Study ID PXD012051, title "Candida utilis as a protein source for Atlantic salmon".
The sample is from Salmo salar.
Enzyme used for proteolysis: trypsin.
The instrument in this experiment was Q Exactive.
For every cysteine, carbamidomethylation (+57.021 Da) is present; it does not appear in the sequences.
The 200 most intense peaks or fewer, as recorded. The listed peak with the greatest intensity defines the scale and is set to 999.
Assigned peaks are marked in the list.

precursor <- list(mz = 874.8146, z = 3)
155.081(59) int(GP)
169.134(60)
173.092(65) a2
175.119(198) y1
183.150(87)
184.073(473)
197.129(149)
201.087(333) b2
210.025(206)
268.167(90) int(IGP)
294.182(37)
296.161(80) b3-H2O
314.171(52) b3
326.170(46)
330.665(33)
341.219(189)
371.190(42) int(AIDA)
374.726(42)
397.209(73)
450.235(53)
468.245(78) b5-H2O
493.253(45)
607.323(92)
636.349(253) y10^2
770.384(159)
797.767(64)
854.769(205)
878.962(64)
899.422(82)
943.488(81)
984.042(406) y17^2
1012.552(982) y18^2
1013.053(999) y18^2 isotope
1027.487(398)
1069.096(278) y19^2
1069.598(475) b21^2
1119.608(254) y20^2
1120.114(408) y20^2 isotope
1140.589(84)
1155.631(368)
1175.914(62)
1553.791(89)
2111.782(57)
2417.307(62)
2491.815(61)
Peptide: EALATIGPISVAIDATRPLFTFYR
Conf.: 90%
Chemical formula: C122H192N30O34
Calculated monoisotopic mass: 2621.4217 Da
Intensity explained: 60%
Observed mass: 2621.422 Da
Stretches of unproven order: E1-A2, P8-D14, A15-T21, F22-Y23